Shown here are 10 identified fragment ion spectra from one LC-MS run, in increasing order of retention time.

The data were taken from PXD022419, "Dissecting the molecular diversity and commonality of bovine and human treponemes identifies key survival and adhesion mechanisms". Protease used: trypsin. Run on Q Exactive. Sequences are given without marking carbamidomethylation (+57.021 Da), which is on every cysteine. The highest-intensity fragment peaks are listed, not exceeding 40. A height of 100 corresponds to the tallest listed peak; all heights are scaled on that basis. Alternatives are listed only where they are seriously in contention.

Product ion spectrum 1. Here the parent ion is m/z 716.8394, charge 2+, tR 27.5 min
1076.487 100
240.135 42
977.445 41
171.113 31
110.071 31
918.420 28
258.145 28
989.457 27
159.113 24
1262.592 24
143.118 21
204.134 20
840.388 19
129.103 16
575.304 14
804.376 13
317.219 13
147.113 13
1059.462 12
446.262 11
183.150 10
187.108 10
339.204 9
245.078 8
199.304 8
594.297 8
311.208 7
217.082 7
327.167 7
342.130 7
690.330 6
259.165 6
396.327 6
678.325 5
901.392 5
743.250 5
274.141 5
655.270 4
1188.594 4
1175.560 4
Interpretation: DEPIHYEYTHK via the M+1 peak (confidence 0.90)
Fragment ions: imm H at 110.071, y1-H2O at 129.103, y1 at 147.113, a2 at 217.082, b2 at 245.078, b3 at 342.130, y9++ at 594.297, y6 at 840.388, y7 at 977.445

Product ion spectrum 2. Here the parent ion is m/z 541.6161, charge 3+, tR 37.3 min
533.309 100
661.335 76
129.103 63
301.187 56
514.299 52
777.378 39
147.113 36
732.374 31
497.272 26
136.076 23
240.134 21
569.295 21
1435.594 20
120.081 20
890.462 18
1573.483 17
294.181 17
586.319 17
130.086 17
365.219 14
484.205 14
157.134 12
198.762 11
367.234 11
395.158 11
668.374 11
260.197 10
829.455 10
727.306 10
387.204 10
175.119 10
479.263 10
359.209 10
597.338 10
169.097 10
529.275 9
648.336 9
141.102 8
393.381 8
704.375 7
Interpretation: KALSNM[Oxidation]AIEDPAAFK via the M+1 peak (confidence 0.99)
Fragment ions: imm F at 120.081, y1-H2O at 129.103, y1-NH3 at 130.086, int. PA-CO at 141.102, y1 at 147.113, int. PA at 169.097, int. PAA at 240.134, y2 at 294.181, y3 at 365.219, int. PAAF at 387.204, b5-NH3 at 497.272, b5 at 514.299, y5 at 533.309, b6-CH4SO at 597.338, y6 at 648.336, b6 at 661.335, b7-CH4SO at 668.374, a7 at 704.375, b7 at 732.374, y7 at 777.378, y8 at 890.462

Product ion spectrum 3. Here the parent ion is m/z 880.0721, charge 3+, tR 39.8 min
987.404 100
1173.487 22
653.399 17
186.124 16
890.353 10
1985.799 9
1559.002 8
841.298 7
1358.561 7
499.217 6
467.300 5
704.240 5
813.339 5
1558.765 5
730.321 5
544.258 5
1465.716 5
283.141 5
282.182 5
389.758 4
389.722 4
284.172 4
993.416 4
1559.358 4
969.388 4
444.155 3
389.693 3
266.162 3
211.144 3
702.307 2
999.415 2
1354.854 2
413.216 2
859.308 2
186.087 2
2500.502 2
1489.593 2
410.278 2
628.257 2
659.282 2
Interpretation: SVGKPLAPGQTDEGQWPCADMEHK (confidence 0.90)
Fragment ions: int. GQ at 186.087, int. GK at 186.124, int. PL at 211.144, y2-H2O at 266.162, int. PLA at 282.182, int. PGQ at 283.141, y2 at 284.172, int. KPLA at 410.278, y3 at 413.216, int. PCAD at 444.155, int. PGQTD at 499.217, y4 at 544.258, int. PGQTDE at 628.257, b7 at 653.399, y5 at 659.282, int. PCADME at 704.240, y6 at 730.321, y7 at 890.353, y8-H2O at 969.388, y8 at 987.404, y17++ at 993.416, y9 at 1173.487, y11 at 1358.561, b15 at 1465.716, y17 at 1985.799

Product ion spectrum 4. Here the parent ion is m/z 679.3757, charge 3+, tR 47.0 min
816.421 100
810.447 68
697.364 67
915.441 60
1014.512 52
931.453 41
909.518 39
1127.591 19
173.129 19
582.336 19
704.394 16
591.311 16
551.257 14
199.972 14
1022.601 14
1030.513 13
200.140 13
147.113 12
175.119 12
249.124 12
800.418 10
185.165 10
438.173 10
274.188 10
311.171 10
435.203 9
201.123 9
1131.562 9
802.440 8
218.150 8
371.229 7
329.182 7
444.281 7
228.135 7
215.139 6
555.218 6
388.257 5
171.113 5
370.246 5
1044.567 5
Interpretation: AKIETAADDVLVIN[Deamidated]GHQIK (confidence 0.98)
Fragment ions: y1 at 147.113, b2 at 200.140, y3-H2O at 370.246, y3-NH3 at 371.229, y3 at 388.257, int. N[Deamidated]GHQ at 438.173, y5 at 582.336, y6 at 697.364, b8 at 800.418, y7 at 810.447, b16-NH3++ at 816.421, y8 at 909.518, b9 at 915.441, b10 at 1014.512, y9 at 1022.601, b11 at 1127.591

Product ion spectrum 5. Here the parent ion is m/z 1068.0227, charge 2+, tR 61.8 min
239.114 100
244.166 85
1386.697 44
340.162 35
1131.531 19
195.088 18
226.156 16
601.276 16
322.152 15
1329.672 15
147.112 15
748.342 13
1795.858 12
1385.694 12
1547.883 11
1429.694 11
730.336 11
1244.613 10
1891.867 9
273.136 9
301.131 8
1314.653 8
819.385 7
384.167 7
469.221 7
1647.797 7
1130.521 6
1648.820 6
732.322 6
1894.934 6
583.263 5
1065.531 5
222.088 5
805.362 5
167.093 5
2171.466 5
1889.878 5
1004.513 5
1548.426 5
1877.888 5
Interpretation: THTFNFGPVELANMCGIPK via the M+2 peak (confidence 0.99)
Fragment ions: y1 at 147.112, y2-H2O at 226.156, b2 at 239.114, y2 at 244.166, b3-H2O at 322.152, b3 at 340.162, b4-H2O at 469.221, b5-H2O at 583.263, b5 at 601.276, b6-H2O at 730.336, b6 at 748.342, b7 at 805.362, y7 at 819.385, b10 at 1130.521, b10 M+1 at 1131.531, b12 at 1314.653, y13 at 1385.694, y13 M+1 at 1386.697, y17-NH3 at 1877.888, b17 at 1889.878, y17 at 1894.934

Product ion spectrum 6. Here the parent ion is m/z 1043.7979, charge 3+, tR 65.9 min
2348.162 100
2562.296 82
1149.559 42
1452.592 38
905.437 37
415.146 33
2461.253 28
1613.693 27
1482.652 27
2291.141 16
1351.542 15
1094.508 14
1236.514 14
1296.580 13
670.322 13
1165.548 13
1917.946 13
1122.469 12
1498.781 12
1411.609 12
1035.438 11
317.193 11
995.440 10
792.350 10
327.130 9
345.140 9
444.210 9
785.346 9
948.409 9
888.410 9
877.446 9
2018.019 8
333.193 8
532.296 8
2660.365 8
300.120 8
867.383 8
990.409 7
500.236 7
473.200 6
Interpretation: KAEDFSNLPFPSDDITDNSSYDSSYWK via the M+1 peak (confidence 0.99)
Fragment ions: int. PSD at 300.120, y2 at 333.193, int. PSDD at 415.146, b4 at 444.210, y5 at 670.322, y6 at 785.346, b7 at 792.350, a8 at 877.446, b8-NH3 at 888.410, b8 at 905.437, y7 at 948.409, y17++ at 990.409, b18-NH3++ at 995.440, y8 at 1035.438, y9 at 1122.469, b10 at 1149.559, y10 at 1236.514, y11 at 1351.542, y12 at 1452.592

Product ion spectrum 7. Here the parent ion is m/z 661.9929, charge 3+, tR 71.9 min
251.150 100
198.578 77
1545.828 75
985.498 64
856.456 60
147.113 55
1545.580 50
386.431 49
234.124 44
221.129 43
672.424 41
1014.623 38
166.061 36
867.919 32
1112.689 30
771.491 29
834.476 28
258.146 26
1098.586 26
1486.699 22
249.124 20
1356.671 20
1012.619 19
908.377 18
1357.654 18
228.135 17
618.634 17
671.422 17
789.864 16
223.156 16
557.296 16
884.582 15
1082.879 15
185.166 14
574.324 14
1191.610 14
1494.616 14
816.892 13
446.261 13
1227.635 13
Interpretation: LHTFEEEIEFIQGLEK and a sodium ion in place of a proton (+21.982 Da), position not fixed by the fragments (confidence 0.90)
Fragment ions: y1 at 147.113, a2 at 223.156, b2 at 251.150, y2-H2O at 258.146, y4 at 446.261, y5-NH3 at 557.296, y5 at 574.324, b13-NH3++ at 789.864, y13++ at 816.892, y7 at 834.476, y8 at 985.498, y9 at 1098.586, y10 at 1227.635, y11 at 1356.671

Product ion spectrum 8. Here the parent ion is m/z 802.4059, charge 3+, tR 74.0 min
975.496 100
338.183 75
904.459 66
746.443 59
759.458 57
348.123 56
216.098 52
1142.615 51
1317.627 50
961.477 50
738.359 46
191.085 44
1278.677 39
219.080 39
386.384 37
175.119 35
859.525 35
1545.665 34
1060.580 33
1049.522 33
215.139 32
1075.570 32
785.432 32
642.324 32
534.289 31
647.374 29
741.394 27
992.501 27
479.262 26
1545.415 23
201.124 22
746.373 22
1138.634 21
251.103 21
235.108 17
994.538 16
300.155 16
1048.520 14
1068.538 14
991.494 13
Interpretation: DYKPELSQLQDIAYVYNFAK (confidence 0.90)
Fragment ions: y2-NH3 at 201.124, a2 at 251.103, int. DIA at 300.155, y4 at 479.262, y5 at 642.324, y6 at 741.394, b6 at 746.373, y7 at 904.459, y8 at 975.496, y17-NH3++ at 991.494, b11 at 1317.627

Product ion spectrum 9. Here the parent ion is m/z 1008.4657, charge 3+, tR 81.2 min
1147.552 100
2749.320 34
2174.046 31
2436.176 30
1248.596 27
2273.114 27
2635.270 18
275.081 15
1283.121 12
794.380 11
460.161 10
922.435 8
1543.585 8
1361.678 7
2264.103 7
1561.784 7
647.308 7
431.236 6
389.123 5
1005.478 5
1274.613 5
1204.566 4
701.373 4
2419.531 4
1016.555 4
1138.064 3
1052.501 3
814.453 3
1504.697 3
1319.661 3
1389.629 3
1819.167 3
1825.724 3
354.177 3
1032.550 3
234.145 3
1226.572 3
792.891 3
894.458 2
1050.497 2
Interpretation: NCNAQYVFQSLDSLLTPQQFSEAANR and a sodium ion in place of a proton (+21.982 Da), position not fixed by the fragments (confidence 0.90)
Fragment ions: b2 at 275.081, int. PQQ at 354.177, b3 at 389.123, y4 at 431.236, b4 at 460.161, y6 at 647.308, y7 at 794.380, y8 at 922.435, y18-NH3++ at 1005.478, y9 at 1050.497, y10 at 1147.552, y11 at 1248.596, y12 at 1361.678, y14 at 1561.784, y19 at 2174.046, y20 at 2273.114, y21 at 2436.176, y23 at 2635.270, y24 at 2749.320

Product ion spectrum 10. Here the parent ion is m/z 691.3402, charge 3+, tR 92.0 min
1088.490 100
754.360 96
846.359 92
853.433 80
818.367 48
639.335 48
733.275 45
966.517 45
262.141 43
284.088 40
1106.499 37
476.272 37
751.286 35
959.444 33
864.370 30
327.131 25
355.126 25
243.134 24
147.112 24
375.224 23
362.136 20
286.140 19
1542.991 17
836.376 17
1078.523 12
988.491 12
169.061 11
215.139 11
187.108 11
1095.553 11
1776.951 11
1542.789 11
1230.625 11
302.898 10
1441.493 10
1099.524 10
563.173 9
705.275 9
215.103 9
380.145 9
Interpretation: EGDAADVAILELVDYTLDK + a sodium ion in place of a proton (+21.982 Da) (site open) (confidence 0.90)
Fragment ions: y1 at 147.112, b2-H2O at 169.061, int. VD-CO at 187.108, int. VD at 215.103, int. TL at 215.139, int. LE at 243.134, y2 at 262.141, b3-H2O at 284.088, b4-H2O at 355.126, int. DYT-H2O at 362.136, y3 at 375.224, int. DYT at 380.145, y4 at 476.272, b6-H2O at 563.173, y5 at 639.335, b8-H2O at 733.275, b8 at 751.286, y6 at 754.360, a9 at 836.376, b9-H2O at 846.359, y7 at 853.433, b9 at 864.370, b10-H2O at 959.444, y8 at 966.517, y9-NH3 at 1078.523, b11-H2O at 1088.490, y9 at 1095.553, b11 at 1106.499